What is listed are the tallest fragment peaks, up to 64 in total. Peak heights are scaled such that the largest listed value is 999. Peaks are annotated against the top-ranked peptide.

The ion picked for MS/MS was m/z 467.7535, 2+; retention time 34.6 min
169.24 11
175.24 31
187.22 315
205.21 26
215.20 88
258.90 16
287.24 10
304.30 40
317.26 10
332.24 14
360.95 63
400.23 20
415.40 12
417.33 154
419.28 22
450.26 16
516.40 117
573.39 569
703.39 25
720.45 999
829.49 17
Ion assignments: 175.24 (y1), 304.30 (y2), 417.33 (y3), 516.40 (y4), 573.39 (y5), 720.45 (y6), 360.95 (y6(2+)), 215.20 (b2), 419.28 (b4), 400.23 (y3-17), 703.39 (y6-17), 187.22 (a2)
Leading candidate: DVFGVLER
Match probability: 99%
Modifications: none
Molecular formula: C42H67N11O13
Precursor mass error: +0.5 ppm
Backbone bonds with an ion: 6 of 7
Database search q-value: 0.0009
Stretches of unproven order: D1-V2

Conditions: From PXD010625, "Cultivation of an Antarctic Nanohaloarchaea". The study cultivates the Antarctic nanohaloarchaeon Candidatus Nanohaloarchaeum antarcticus and shows it depends on the haloarchaeal host Halorubrum lacusprofundi. Proteomics of an enrichment co-culture rich in the nanohaloarchaeon assessed its metabolic pathways and the very large SPEARE protein. Protein from one culture was separated by gel electrophoresis into molecular-weight slices, and each slice was analysed. Recorded for this sample: run type: fraction series; organism: Candidatus Nanohaloarchaeum antarcticus with Halorubrum lacusprofundi (enrichment co-culture); material: cells (whole cell protein extract); extract: SDS-PAGE gel slice, in-gel trypsin digest; fraction: gel slice below 52 kDa. The protease used was trypsin. The experiment used Orbitrap Fusion Lumos as its mass spectrometer. Expect fragment mass errors of up to 0.5 m/z.